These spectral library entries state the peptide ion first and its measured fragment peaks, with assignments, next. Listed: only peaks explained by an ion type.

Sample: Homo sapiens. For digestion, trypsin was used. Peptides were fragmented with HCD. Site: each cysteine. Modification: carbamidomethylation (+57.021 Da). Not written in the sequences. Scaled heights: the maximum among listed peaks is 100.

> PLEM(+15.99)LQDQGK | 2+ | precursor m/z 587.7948
84.0452, 19 = imm. E-H2O
84.0816, 75 = imm. K-NH3
86.0972, 81 = imm. L/I
101.0716, 19 = imm. Q
102.0557, 38 = imm. E
129.1028, 100 = y1-H2O
130.0869, 44 = y1-NH3
147.1133, 81 = y1
183.1498, 80 = a2
204.1351, 18 = y2
211.1447, 33 = b2
314.1826, 10 = y3-H2O
315.1668, 17 = y3-NH3
332.1944, 14 = y3
340.1890, 12 = b3
447.2219, 13 = y4
487.2222, 9 = b4
555.7983, 8 = p-CH4SO++
575.2789, 9 = y5
688.3659, 12 = y6
835.3951, 9 = y7
900.4460, 15 = y8-CH4SO
964.4473, 12 = y8
Confidence: 99%